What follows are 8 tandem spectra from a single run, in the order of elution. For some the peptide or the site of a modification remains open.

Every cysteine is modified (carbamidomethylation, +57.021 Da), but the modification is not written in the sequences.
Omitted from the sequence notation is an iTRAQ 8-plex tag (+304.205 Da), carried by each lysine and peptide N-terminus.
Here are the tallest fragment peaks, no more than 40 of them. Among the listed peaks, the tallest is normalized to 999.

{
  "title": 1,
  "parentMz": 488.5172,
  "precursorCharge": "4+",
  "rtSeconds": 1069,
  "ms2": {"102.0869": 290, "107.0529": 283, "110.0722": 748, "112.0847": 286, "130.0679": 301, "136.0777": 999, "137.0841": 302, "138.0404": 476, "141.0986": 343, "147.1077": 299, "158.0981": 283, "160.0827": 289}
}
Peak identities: Imm-H = 110.0722, Imm-Y = 136.0777
Suggested sequence: RPVFCHGQLYVALS
Certainty: 60%
Also possible: something else [40%]

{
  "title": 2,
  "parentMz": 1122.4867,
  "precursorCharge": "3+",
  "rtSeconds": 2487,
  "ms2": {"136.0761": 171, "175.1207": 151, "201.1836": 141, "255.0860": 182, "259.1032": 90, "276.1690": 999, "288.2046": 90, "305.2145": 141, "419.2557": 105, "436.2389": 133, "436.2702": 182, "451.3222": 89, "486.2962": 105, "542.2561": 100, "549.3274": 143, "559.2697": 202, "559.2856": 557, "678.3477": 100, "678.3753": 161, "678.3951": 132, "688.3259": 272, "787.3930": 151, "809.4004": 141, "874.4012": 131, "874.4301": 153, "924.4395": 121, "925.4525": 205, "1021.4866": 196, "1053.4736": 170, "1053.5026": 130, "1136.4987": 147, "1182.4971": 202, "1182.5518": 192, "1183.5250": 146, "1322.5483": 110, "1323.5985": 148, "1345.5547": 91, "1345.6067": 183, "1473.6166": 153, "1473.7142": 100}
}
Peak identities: y1 = 175.1207, y2 = 288.2046, whole tag = 305.2145, b7 = 1053.4736, b8 = 1182.4971
Suggested sequence: SQEDSDSEFESTDESEIGSEDLDELLR
Certainty: 60%
Also possible: something else [40%]
Further peaks fit a co-eluting peptide: MLEMDEEYQGNVEATGEDFSVEPADTR (3+, m/z 1122.82): y2 = 276.1690, y5 = 559.2856, b3 = 678.3753, y6 = 688.3259, y7 = 787.3930, y8 = 874.4301

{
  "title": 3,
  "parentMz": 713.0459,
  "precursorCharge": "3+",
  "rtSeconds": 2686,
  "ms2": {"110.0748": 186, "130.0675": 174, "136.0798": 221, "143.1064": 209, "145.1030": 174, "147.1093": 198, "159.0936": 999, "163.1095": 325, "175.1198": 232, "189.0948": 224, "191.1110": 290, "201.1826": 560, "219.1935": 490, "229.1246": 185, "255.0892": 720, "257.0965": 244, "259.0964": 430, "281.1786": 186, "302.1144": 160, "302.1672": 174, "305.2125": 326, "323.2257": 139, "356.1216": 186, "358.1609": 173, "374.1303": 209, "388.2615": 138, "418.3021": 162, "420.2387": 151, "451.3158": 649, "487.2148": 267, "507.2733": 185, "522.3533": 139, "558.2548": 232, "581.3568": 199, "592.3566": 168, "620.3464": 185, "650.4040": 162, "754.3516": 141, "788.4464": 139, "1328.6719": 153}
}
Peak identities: none
Suggested sequence: no reliable match

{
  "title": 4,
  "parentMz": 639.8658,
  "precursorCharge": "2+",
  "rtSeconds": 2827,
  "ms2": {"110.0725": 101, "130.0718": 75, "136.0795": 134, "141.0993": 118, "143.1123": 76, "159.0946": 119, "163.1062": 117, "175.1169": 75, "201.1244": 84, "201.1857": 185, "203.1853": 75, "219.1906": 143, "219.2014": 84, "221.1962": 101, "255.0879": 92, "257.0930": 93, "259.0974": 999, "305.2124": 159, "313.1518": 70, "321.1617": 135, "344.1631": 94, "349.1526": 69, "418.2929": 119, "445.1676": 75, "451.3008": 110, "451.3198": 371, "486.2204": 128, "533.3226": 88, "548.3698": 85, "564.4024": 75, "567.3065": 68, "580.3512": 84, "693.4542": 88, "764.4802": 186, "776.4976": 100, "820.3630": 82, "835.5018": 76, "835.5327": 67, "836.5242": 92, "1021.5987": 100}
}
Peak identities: y1 = 175.1169, whole tag = 305.2124, b2 = 533.3226
Suggested sequence: EVATVATQR
Certainty: 30%
Also possible: something else [70%]

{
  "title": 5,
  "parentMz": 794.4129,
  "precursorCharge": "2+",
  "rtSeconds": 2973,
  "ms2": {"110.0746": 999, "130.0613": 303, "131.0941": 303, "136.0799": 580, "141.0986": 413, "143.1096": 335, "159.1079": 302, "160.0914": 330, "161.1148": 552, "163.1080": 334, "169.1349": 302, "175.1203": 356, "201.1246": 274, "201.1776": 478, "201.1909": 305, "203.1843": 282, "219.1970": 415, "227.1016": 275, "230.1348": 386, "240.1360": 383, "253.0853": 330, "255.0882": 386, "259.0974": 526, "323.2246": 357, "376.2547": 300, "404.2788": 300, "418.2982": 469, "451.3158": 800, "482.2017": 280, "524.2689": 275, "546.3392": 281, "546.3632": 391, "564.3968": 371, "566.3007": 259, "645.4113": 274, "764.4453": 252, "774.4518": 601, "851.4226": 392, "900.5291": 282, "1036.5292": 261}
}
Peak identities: none
Suggested sequence: none found

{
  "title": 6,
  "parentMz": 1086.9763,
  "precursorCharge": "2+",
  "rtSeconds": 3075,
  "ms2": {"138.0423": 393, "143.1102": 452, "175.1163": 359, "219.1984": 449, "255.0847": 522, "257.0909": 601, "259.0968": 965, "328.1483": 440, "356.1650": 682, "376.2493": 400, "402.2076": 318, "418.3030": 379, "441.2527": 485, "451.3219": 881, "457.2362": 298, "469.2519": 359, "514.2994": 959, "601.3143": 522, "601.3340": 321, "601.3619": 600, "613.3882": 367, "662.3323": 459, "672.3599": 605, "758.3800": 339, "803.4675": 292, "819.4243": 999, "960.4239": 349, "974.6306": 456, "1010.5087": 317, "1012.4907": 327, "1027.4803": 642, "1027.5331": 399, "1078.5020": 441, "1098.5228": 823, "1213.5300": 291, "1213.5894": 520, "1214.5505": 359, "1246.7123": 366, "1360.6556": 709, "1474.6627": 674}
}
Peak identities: none
Suggested sequence: no peptide assigned

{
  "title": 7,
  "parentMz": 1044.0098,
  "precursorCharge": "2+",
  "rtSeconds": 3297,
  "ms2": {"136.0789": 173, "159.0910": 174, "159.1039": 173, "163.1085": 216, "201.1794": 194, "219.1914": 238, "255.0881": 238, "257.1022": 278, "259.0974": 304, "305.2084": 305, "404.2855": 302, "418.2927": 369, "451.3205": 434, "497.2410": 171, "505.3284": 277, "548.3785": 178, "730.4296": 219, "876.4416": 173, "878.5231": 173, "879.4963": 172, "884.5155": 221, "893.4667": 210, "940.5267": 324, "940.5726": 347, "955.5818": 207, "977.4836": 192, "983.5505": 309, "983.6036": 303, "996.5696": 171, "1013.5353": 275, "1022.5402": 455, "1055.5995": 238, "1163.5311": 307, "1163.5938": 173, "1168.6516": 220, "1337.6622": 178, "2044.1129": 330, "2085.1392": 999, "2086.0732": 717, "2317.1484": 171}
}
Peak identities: none
Suggested sequence: not identified

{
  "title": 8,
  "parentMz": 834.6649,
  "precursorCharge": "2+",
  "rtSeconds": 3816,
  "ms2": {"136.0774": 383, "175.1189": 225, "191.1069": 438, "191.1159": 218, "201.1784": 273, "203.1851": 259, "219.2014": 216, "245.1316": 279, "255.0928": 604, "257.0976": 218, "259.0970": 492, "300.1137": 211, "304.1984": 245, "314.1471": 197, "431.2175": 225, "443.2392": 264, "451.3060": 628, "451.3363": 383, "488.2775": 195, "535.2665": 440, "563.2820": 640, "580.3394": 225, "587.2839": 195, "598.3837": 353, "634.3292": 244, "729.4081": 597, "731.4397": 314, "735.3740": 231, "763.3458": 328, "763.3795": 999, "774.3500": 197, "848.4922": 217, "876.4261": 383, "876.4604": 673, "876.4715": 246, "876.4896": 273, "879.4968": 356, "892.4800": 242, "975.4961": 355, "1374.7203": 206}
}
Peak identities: none
Suggested sequence: no reliable match

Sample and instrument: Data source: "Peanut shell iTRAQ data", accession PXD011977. Sample origin: Arachis hypogaea. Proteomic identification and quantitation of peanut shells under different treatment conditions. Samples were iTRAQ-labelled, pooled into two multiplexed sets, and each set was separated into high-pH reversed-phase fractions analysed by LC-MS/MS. Sample conditions: run type: fraction series; material: shell; extract: high-pH reversed-phase peptide fraction; itraq channels: mixed treatment conditions. Peptides were generated by digestion with trypsin. Mass spectrometer: TripleTOF 5600.